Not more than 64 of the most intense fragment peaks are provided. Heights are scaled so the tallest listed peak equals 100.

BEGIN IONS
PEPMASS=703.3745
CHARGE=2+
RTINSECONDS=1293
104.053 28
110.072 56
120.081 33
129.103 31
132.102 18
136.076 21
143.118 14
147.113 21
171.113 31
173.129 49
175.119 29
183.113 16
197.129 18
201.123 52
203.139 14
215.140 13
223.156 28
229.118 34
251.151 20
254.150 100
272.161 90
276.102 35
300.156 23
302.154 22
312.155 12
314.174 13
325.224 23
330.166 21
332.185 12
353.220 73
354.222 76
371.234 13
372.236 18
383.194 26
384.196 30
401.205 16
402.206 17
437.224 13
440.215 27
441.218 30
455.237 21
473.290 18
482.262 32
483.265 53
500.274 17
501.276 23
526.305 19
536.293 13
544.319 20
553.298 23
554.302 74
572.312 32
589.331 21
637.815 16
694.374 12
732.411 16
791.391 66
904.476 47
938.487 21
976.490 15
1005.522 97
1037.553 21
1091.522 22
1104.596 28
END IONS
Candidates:
  LGMVTISDVEVSR [confident, 99%]
Mods: none | Calculated monoisotopic mass: 1404.7283 Da | Bond coverage: 7 of 12 | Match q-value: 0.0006 | Stretches of unproven order: L1-G2, S7-D8, V9-S12
Peak labels:
104.053 Imm-M
143.118 a2
171.113 b2
175.119 y1
302.154 b3
589.331 y5
694.374 precursor-18^2
791.391 y7
904.476 y8
1005.522 y9
1104.596 y10

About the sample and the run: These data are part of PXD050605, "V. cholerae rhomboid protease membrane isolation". organism=Vibrio cholerae O1 biovar El Tor str. N16961. The sample: strain: N16961; material: membrane fraction; fraction: gel band 10. The proteins were cleaved with trypsin. Measurements were performed with Orbitrap Fusion Lumos as the instrument.